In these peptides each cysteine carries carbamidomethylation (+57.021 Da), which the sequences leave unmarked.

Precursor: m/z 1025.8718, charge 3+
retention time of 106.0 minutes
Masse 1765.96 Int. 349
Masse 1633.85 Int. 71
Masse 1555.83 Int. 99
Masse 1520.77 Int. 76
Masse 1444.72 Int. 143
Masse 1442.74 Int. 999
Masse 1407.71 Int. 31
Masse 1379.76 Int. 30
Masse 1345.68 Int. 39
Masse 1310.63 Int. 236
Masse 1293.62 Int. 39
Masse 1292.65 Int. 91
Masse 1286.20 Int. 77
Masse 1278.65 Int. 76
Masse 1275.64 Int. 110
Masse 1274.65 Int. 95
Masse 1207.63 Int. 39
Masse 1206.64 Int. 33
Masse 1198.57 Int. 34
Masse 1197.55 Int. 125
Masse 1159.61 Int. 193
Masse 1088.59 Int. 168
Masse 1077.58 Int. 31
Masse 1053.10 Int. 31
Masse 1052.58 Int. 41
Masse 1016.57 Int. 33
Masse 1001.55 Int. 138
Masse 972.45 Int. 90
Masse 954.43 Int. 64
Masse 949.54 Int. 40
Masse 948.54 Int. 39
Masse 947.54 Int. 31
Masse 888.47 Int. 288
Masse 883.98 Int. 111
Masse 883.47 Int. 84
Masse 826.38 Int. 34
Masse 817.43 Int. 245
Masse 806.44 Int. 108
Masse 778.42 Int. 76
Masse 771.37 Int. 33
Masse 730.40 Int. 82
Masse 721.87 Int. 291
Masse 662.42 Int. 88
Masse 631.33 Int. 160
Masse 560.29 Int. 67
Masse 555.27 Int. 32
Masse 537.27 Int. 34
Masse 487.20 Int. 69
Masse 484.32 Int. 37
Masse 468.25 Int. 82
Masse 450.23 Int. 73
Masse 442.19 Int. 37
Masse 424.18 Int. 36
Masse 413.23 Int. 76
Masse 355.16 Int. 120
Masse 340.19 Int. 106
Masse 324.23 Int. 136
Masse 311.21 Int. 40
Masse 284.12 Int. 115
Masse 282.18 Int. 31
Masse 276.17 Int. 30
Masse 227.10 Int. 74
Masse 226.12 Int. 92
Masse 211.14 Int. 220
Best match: AMTGGSPELQGPALPLLPADASLASVAFHTR
Probability correct: 0.50
Alternative assignments: AMTGGSPELQGPALPLIPADASLASVAFHTR (confidence 0.50)
Observed mass: 3074.594 Da
Peaks accounted for, assuming the first:
211.14	LP internal
226.12	GPA internal
227.10	PE internal
276.17	y2
282.18	PAL internal
284.12	PAD internal
324.23	LPL internal
340.19	PEL internal
355.16	PADA internal
413.23	y3
442.19	PADAS internal
468.25	PELQ internal
487.20	b6-H2O
555.27	PADASL internal
560.29	y4
631.33	y5
721.87	y14²⁺
730.40	y6
778.42	y15²⁺
817.43	y7
826.38	b9-H2O
883.47	y17²⁺
888.47	y8
954.43	b10-H2O
972.45	b10
1001.55	y9
1052.58	y21²⁺
1088.59	y10
1159.61	y11
1197.55	b13
1274.65	y12
1286.20	y25²⁺
1293.62	b14-NH3
1310.63	b14
1345.68	y13
1407.71	b15
1442.74	y14
1520.77	b16
1555.83	y15
1633.85	b17
1765.96	y17

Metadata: The sample under study is from Myxococcus xanthus DK 1622. Conditions of this sample: strain: DK1622 derivative. Protein cleavage by trypsin. Mass spectrometer used: Q Exactive.